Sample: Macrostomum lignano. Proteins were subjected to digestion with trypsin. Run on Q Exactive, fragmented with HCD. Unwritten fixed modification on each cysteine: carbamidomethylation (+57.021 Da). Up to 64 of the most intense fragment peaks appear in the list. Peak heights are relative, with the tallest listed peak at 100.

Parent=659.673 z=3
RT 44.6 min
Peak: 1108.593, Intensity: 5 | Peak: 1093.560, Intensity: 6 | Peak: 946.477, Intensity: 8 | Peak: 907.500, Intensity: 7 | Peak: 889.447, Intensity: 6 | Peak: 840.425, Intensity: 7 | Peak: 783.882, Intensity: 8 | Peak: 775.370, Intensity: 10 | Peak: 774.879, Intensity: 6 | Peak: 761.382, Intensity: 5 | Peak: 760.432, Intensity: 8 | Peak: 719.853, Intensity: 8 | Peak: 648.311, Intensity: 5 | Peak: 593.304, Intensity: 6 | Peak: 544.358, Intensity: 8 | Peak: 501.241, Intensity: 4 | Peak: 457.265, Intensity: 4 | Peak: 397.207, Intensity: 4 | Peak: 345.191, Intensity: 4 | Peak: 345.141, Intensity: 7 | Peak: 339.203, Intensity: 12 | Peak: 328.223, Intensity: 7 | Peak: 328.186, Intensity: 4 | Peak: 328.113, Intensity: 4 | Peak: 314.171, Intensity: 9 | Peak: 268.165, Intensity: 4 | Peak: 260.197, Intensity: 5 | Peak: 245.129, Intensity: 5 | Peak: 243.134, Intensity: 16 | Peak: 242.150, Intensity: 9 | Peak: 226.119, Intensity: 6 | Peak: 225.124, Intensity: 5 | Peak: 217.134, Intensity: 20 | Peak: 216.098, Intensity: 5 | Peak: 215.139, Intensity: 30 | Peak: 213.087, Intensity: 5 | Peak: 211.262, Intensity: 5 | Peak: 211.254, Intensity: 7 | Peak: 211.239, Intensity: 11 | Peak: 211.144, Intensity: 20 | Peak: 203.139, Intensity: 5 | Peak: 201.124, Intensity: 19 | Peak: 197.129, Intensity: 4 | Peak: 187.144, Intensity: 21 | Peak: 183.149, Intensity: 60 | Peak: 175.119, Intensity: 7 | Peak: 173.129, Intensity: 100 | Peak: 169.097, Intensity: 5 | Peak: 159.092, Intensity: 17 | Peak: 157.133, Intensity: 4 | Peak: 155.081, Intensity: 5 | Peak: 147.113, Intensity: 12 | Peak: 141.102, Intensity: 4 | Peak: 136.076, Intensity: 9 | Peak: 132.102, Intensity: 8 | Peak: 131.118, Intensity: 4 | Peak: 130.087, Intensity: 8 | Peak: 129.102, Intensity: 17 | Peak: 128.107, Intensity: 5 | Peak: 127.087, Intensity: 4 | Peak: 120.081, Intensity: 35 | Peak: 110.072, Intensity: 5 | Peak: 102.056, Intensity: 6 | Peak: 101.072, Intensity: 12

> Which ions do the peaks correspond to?
y1	147.113
y2	260.197
y4	544.358
y6	760.432
y7	907.500
y11²⁺	719.853
y12²⁺	783.882
y13²⁺	840.425
b2	201.124
y1-H2O	129.102
y1-NH3	130.087
y12-H2O²⁺	774.879
y12-NH3²⁺	775.370
a2	173.129
internal-PLQ	339.203
internal-QSE	345.141
internal-TDRQ	501.241
immonium Q	101.072
immonium E	102.056
immonium F	120.081
immonium W	159.092

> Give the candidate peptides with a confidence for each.
SLPLQSEEWFTDRQLK, probability 0.99

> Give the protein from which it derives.
VWFD domain-containing protein (A0A1I8H5S9), residues 1585 to 1600 (other genes whose proteins hold it: 3).

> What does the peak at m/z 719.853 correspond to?
At m/z 719.853 the ion is y11²⁺, which denotes the last 11 residues (SEEWFTDRQLK), charge 2+.

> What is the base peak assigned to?
m/z: 173.129 | Ion: a2 | Description: the first 2 residues (SL), charge 1+, minus CO